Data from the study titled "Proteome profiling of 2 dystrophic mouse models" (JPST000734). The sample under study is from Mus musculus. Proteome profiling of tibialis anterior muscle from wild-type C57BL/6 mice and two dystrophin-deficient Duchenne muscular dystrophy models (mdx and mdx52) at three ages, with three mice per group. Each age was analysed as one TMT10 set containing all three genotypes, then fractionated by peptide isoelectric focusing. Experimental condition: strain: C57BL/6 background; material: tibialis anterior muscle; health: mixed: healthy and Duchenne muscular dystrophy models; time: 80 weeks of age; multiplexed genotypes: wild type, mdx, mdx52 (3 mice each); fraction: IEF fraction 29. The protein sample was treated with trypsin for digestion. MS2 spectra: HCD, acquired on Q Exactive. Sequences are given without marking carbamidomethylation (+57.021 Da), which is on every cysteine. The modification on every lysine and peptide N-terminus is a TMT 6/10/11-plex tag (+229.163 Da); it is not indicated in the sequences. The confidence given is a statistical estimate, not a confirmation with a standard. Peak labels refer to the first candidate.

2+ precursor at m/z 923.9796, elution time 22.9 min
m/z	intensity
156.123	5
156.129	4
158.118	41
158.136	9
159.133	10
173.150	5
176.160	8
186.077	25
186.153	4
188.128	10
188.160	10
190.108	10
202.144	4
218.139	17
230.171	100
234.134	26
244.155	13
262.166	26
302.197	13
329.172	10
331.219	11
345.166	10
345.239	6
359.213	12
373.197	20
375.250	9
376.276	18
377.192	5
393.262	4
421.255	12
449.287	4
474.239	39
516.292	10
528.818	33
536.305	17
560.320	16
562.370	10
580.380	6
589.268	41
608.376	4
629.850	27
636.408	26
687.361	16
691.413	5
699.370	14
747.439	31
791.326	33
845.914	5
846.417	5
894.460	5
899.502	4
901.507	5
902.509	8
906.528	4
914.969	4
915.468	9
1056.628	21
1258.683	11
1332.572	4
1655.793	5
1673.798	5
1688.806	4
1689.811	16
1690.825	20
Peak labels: 376.276 y1 +K, 536.305 y2 +C, 699.370 y3 +Y, 1056.628 y4 +K, 528.818 y4++, 1258.683 y6 +SD, 629.850 y6++, 687.361 y7++ +D, 359.213 b1 +E, 474.239 b2 +D, 589.268 b3 +D, 791.326 b5 +SD, 331.219 a1, 914.969 prec-H2O++, 915.468 prec-NH3++, 560.320 internal SDK, 230.171 intact tag
First choice: EDDSDKYCK (almost certain, 99%)
Mods: only the fixed ones
Calculated monoisotopic mass: 1845.9387 Da
Mass error: +3.2 ppm
Share of listed intensity explained: 46%
Bond coverage: 7 of 8
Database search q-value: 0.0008
Protein match: Glycogen debranching enzyme (Agl, F8VPN4)
Position in protein: 74-82
Observed mass: 1845.945 Da
Stretches of unproven order: S4-D5